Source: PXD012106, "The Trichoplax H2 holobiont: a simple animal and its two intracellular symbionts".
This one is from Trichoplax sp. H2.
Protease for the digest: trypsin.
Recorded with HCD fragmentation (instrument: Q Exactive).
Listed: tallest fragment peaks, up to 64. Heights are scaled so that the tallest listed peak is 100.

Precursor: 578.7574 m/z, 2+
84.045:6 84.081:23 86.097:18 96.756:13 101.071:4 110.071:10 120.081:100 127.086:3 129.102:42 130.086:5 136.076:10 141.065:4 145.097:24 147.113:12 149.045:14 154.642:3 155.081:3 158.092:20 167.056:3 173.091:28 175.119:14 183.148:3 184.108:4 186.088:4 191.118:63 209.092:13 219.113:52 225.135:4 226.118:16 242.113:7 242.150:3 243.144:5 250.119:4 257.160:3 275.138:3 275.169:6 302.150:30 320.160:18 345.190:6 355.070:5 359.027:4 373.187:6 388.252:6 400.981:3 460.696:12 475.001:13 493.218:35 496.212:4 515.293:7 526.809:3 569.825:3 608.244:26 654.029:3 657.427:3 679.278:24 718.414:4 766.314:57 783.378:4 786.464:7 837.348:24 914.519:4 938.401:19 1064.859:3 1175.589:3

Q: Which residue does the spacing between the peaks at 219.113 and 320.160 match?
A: The distance between the peaks is 101.047, which fits the residue mass of threonine (T), 101.048.

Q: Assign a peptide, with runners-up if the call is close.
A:
* FATASADGTC[+57.0215]R [very high]

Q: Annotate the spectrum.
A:
| m/z | ion |
|---|---|
| 120.081 | immonium F |
| 145.097 | int AT-CO |
| 155.081 | int AT-H2O |
| 158.092 | y1-NH3 |
| 173.091 | int AT |
| 175.119 | y1 |
| 191.118 | a2 |
| 219.113 | b2 |
| 302.150 | b3-H2O |
| 320.160 | b3 |
| 373.187 | b4-H2O |
| 460.696 | y9-H2O^2 |
| 493.218 | y4 |
| 496.212 | y10-H2O^2 |
| 608.244 | y5 |
| 679.278 | y6 |
| 766.314 | y7 |
| 837.348 | y8 |
| 938.401 | y9 |

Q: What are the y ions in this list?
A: y1, y4, y5, y6, y7, y8 and y9.

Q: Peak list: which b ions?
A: b2 and b3.